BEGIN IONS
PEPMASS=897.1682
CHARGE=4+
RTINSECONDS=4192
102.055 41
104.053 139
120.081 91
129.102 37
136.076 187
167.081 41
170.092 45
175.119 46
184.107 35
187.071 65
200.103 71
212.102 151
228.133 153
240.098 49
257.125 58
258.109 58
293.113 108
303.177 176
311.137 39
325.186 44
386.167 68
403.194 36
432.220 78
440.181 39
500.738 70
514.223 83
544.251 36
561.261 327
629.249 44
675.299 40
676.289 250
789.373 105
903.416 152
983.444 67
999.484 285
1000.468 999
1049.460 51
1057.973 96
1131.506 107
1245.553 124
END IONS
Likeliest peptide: ADAQQN(deam)KFNKDQQSAFYEILNMPNLN(deam)EEQR
Posterior probability: 0.60
Alternative assignments: ADAQQNKFN(deam)KDQQSAFYEILNMPNLN(deam)EEQR - 0.15; ADAQQNKFNKDQQ(deam)SAFYEILNMPNLN(deam)EEQR - 0.05; ADAQQNKFNKDQ(deam)QSAFYEILNMPNLN(deam)EEQR - 0.05
Source protein: Immunoglobulin G-binding protein A (spa, P38507)
Position in protein: 93-122
Taxon: Staphylococcus aureus
Precursor neutral mass: 3584.644 Da
Annotated peaks for the first candidate:
y8 1000.468
y4 561.261
y5 676.289
imm. Y 136.076
y2 303.177
internal LN 228.133
y7 903.416
internal PN 212.102
imm. M 104.053
y10 1245.553
internal YE 293.113
y9 1131.506
y6 789.373
b18^2+ 1057.973
imm. F 120.081
b5 514.223
y3 432.220
internal AQ 200.103
y8^2+ 500.738
b4 386.167
y8-17 983.444
b2 187.071
b3 258.109
internal QQ 257.125
b18-17^2+ 1049.460
b3-18 240.098
y1 175.119
b6 629.249
internal PNL 325.186
imm. E 102.055
internal FYE 440.181
internal FY 311.137
internal PN-28 184.107

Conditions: The origin of the sample is Mus musculus. Recorded for this sample: strain: Fh1-/- clone 1 cell line; material: cells; genotype: Fh1 knockout; treatment: normal IgG pull-down; time: 48 hours culture; extract: RIME immunoprecipitation, on-bead tryptic digest. The proteins were cleaved with trypsin. Instrument: Q Exactive HF; fragmentation: HCD.